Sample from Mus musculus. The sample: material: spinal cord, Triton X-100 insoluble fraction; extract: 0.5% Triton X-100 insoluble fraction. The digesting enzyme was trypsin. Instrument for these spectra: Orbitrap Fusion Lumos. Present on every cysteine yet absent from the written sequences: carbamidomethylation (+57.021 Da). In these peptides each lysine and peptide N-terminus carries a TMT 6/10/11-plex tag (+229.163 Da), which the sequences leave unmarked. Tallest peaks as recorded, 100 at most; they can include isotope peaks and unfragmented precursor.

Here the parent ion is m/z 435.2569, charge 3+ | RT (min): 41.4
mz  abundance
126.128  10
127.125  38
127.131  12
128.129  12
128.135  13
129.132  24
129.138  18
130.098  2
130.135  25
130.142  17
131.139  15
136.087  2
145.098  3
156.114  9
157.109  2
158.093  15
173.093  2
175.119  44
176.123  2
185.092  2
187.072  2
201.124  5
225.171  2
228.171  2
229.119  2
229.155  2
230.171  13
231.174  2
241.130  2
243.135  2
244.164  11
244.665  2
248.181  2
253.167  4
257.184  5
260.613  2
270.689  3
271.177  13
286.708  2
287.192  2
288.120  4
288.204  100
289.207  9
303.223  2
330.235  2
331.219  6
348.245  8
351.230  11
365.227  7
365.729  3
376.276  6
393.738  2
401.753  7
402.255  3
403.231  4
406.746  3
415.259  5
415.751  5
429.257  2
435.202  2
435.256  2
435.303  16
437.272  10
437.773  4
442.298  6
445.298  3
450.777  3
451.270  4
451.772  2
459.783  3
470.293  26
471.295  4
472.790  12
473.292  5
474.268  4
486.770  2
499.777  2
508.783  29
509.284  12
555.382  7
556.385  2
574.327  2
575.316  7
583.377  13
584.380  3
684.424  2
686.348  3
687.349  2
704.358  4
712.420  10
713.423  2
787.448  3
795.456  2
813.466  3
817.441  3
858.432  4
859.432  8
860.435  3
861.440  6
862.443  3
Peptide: TRLETADLR - 99%
Formula: C52[13C]4H99N16[15N]O18
Theoretical neutral mass: 1302.7459 Da
Matched intensity: 75%
Backbone bonds with an ion: 8 of 8
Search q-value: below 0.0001
Protein: Laminin subunit alpha-2 (Lama2, Q60675)
Position in protein: 1996-2004
Protein's organism: Mus musculus
Order not fixed by the main ion series: none
Assigned peaks: 288.204 (y2); 175.119 (y1); 127.125 (reporter ion); 508.783 (b7²⁺); 470.293 (b2-NH3); 130.135 (reporter ion); 129.132 (reporter ion); 129.138 (reporter ion); 130.142 (reporter ion); 158.093 (y1-NH3); 131.139 (reporter ion); 583.377 (b3-NH3); 128.135 (reporter ion); 271.177 (y2-NH3); 230.171 (whole tag); 127.131 (reporter ion); 509.284 (b7²⁺ M+1); 128.129 (reporter ion); 244.164 (b2²⁺); 126.128 (reporter ion); 712.420 (b4-NH3); 289.207 (y2 M+1); 575.316 (y5); 365.227 (b4²⁺); 331.219 (b1); 415.751 (b5²⁺); 201.124 (internal DL-CO); 474.268 (y4); 451.270 (b6²⁺); 403.231 (y3); 471.295 (b2-NH3 M+1); 704.358 (y6); 288.120 (internal TAD); 813.466 (b5-NH3); 686.348 (y6-H2O); 406.746 (b5-H2O²⁺); 145.098 (internal TA-CO); 584.380 (b3-NH3 M+1); 817.441 (y7); 365.729 (b4²⁺ M+1); 173.093 (internal TA); 451.772 (b6²⁺ M+1); 435.256 (parent³⁺); 499.777 (b7-H2O²⁺); 243.135 (internal LE); 176.123 (y1 M+1); 229.119 (internal DL); 157.109 (y1-H2O); 713.423 (b4-NH3 M+1); 303.223 (a1); 429.257 (parent-H2O³⁺); 231.174 (whole tag M+1); 187.072 (internal AD); 244.665 (b2²⁺ M+1); 687.349 (y6-H2O M+1)